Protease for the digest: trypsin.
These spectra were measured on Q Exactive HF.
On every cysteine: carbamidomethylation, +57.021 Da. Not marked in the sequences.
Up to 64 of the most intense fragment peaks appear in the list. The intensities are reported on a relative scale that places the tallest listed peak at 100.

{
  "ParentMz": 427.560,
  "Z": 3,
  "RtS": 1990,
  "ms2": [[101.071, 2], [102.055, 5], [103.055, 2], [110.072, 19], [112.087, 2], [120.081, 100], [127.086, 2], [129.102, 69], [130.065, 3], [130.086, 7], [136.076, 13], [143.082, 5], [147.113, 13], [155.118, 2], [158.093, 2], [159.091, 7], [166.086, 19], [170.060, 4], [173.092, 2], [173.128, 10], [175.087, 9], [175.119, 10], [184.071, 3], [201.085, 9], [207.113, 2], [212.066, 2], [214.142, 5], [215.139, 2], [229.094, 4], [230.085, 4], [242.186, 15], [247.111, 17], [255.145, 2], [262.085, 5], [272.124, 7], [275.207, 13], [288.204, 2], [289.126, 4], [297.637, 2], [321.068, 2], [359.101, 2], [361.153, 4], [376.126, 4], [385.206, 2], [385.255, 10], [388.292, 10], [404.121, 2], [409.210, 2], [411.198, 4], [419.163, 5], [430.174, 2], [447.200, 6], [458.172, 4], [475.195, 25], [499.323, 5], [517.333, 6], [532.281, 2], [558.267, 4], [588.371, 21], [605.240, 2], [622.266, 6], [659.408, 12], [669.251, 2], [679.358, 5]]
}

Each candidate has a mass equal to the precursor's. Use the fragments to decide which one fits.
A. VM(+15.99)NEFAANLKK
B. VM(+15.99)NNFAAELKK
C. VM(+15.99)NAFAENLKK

Chosen: B (VM(+15.99)NNFAAELKK). Matched b and y fragment ions: 5 for A, 10 for B and 5 for C.

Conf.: very high
Ions assigned: 102.055 (E immonium), 120.081 (F immonium), 129.102 (y1-H2O), 130.086 (y1-NH3), 143.082 (internal AA), 147.113 (y1), 173.092 (internal AE-CO), 201.085 (internal AE), 229.094 (internal NN), 242.186 (internal LK), 247.111 (b2), 262.085 (internal M(+15.99)N), 272.124 (internal AAE), 275.207 (y2), 361.153 (b3), 376.126 (internal M(+15.99)NN), 385.206 (internal AAEL), 388.292 (y3), 411.198 (b4-CH4SO), 447.200 (a4), 458.172 (b4-NH3), 475.195 (b4), 499.323 (y4-H2O), 517.333 (y4), 558.267 (b5-CH4SO), 588.371 (y5), 605.240 (b5-NH3), 622.266 (b5), 659.408 (y6)